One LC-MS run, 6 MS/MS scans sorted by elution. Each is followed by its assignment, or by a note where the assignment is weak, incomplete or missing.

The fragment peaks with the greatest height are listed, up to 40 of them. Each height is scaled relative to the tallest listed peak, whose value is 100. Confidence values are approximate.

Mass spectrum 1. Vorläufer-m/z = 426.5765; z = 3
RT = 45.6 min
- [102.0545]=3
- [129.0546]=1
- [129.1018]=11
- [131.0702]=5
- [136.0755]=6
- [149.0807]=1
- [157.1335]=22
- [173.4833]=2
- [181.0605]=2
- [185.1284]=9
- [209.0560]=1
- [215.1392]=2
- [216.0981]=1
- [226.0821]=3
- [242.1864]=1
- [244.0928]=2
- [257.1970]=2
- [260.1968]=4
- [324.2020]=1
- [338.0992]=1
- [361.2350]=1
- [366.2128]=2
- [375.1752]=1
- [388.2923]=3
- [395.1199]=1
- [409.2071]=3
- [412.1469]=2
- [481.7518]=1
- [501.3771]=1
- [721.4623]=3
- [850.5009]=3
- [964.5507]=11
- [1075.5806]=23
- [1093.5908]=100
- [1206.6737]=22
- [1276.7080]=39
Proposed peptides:
  ALENEGYIKKL: 99%
Ions assigned: 1093.5908 y(9) | 1075.5806 y(9)-H2O | 1206.6737 y(10) | 157.1335 a(2) | 964.5507 y(8) | 185.1284 b(2) | 136.0755 Y immonium | 260.1968 y(2) | 721.4623 y(6) | 388.2923 y(3) | 102.0545 E immonium | 226.0821 internal EN-H2O | 850.5009 y(7) | 244.0928 internal EN | 257.1970 internal KK | 242.1864 y(2)-H2O | 216.0981 internal EN-CO | 501.3771 y(4) | 361.2350 y(6) 2+

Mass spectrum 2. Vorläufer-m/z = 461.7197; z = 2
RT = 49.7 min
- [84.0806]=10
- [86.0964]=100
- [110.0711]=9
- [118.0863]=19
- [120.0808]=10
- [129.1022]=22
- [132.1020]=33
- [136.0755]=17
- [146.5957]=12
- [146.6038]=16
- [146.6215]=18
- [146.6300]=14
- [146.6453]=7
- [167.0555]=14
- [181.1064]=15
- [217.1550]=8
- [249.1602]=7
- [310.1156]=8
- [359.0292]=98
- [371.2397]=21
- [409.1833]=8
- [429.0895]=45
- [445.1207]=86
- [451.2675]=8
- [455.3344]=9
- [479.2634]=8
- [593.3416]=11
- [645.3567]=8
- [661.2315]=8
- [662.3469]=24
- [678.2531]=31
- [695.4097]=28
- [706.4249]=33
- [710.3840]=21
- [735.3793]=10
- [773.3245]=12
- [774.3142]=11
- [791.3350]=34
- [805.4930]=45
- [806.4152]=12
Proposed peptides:
  SM(ox)GASNGGLL: 60%
  anything else: 40%
Ions assigned: 86.0964 L/I immonium | 791.3350 b(9) | 132.1020 y(1) | 678.2531 b(8) | 773.3245 b(9)-H2O | 774.3142 b(9)-NH3 | 661.2315 b(8)-NH3

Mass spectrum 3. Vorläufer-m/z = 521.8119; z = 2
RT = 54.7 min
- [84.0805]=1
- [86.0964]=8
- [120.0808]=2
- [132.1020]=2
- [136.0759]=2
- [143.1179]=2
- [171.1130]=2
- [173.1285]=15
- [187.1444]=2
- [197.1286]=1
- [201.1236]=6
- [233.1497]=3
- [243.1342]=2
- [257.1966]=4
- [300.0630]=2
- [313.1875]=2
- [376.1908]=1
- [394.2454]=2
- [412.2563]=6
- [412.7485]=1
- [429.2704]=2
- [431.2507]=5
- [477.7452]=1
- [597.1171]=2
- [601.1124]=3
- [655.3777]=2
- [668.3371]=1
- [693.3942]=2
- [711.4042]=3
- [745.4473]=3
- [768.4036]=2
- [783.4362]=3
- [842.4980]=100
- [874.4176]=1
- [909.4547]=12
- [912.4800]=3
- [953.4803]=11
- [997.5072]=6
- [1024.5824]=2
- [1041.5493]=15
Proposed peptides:
  SLPSKVPTTL: 50%
  ISPSVVQVTI: 25%
  ISPSLNVSLL: 20%
The fragments do not clearly separate these candidates.
Ions assigned, assuming the first: 842.4980 y(8) | 173.1285 a(2) | 86.0964 L/I immonium | 201.1236 b(2) | 412.2563 internal PSKV | 431.2507 y(4) | 745.4473 y(7) | 233.1497 y(2) | 313.1875 internal PSK | 132.1020 y(1) | 84.0805 K-NH3 immonium | 197.1286 internal VP | 412.7485 y(8)-H2O 2+

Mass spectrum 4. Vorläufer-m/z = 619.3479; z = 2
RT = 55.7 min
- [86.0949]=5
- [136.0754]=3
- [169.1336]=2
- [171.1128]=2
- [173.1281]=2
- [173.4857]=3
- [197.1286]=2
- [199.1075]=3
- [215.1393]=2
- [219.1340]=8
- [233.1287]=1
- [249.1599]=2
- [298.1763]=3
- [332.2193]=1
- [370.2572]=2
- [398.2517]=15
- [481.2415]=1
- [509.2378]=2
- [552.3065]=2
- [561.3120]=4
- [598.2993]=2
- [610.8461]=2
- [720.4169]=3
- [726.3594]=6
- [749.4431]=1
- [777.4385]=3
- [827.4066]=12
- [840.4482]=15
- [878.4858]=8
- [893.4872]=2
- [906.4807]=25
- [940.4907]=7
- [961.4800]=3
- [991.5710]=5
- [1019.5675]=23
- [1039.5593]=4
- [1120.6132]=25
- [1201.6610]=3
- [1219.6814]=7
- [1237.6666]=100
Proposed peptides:
  RLQPPQGELTV: 99%
Ions assigned: 906.4807 b(8) | 1120.6132 b(10) | 1019.5675 b(9) | 398.2517 b(3) | 840.4482 y(8) | 219.1340 y(2) | 878.4858 a(8) | 991.5710 a(9) | 86.0949 L/I immonium | 720.4169 b(6) | 777.4385 b(7) | 509.2378 internal PPQGE | 197.1286 internal LT-H2O | 370.2572 a(3) | 215.1393 internal LT | 332.2193 y(3) | 749.4431 a(7)

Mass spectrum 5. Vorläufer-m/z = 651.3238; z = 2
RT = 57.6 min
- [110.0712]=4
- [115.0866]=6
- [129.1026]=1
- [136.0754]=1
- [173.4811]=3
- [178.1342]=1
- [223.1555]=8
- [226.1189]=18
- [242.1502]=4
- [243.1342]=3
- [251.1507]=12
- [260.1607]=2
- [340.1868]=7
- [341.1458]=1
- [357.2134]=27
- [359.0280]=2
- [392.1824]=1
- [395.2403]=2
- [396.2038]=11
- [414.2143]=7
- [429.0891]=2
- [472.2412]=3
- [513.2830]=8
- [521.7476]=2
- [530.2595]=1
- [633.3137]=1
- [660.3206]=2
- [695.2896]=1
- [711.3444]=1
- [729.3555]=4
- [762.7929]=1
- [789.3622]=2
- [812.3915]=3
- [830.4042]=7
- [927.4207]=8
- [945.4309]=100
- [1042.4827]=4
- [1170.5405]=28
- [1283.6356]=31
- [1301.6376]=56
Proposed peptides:
  HLYVESTDPQL: 99%
Ions assigned: 945.4309 b(8) | 1301.6376 p | 1170.5405 b(10) | 357.2134 y(3) | 226.1189 internal PQ | 251.1507 b(2) | 396.2038 b(3)-H2O | 513.2830 b(4) | 223.1555 a(2) | 927.4207 b(8)-H2O | 414.2143 b(3) | 340.1868 y(3)-NH3 | 830.4042 b(7) | 1042.4827 b(9) | 110.0712 H immonium | 729.3555 b(6) | 242.1502 y(2)-H2O | 812.3915 b(7)-H2O | 472.2412 y(4) | 243.1342 y(2)-NH3 | 660.3206 y(6) | 260.1607 y(2) | 521.7476 b(9) 2+ | 789.3622 y(7) | 711.3444 b(6)-H2O | 136.0754 Y immonium | 341.1458 internal DPQ | 392.1824 internal YVE

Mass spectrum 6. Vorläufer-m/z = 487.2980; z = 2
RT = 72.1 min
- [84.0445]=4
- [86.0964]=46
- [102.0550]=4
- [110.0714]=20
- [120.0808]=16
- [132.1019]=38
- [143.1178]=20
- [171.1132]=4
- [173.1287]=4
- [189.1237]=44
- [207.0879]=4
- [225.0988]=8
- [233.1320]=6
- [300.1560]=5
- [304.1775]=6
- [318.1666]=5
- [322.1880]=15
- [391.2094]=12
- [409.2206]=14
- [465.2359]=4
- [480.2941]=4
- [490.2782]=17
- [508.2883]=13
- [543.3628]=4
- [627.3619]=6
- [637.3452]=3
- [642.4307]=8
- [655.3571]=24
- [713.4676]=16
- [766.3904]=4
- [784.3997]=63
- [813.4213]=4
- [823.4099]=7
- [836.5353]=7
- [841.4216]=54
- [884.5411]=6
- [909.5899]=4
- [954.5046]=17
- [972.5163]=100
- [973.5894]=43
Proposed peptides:
  TMVVLRAAI: 65%
  M(ox)LRLVGVGL: 5%
  anything else: 30%
The fragments do not clearly separate these candidates.
Ions assigned, assuming the first: 86.0964 L/I immonium | 973.5894 p | 132.1019 y(1) | 642.4307 y(6) | 543.3628 y(5)
Probably mixed in: ALHSVFEGL (2+), giving 189.1237 y(2) | 318.1666 y(3) | 322.1880 b(3) | 409.2206 b(4) | 465.2359 y(4) | 508.2883 b(5) | 655.3571 b(6) | 784.3997 b(7) | 841.4216 b(8)

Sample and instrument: The sample analysed here came from Homo sapiens. Recorded for this sample: run type: fraction series; strain: SK-N-MC expressing HLA-A*02:01; material: cells; health: Ewing sarcoma; treatment: untreated; extract: HLA class I peptides (bb7.2 immunoprecipitation); fraction: 8. Enzyme field: none; sample not digested. The instrument was Orbitrap Fusion.